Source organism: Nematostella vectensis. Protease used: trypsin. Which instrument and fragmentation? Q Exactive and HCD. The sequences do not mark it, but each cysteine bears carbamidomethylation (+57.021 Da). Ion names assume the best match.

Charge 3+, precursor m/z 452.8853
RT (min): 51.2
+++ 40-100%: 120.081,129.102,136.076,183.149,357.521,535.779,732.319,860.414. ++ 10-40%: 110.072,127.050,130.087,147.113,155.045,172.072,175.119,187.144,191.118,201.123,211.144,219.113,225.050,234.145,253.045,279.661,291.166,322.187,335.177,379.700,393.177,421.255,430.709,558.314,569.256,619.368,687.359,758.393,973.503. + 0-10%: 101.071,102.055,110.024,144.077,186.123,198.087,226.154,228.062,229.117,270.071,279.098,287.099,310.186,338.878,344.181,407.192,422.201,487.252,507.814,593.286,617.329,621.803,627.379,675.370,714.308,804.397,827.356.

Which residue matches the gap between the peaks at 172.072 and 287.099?
Measured gap 115.027 versus residue mass 115.027: a match to aspartate (D).

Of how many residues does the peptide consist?
Length: 12 residues.

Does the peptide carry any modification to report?
No modification to report.

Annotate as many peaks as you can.
y1-H2O (129.10) | y9++ (535.78) | imm. Y (136.08) | y9+++ (357.52) | y7 (860.41) | y6 (732.32) | b2 (172.07) | y1 (147.11) | y7++ (430.71) | y3 (291.17) | y5 (569.26) | y1-NH3 (130.09) | b2-NH3 (155.05) | y2 (234.15) | y8 (973.50) | y11++ (621.80) | b3-NH3 (270.07) | y8++ (487.25) | int PIKYD (617.33) | b3 (287.10) | y7-NH3++ (422.20) | y6-H2O (714.31) | a2 (144.08) | int KYD (407.19)

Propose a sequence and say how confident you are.
1) NGDPIKYDYGSK: 0.99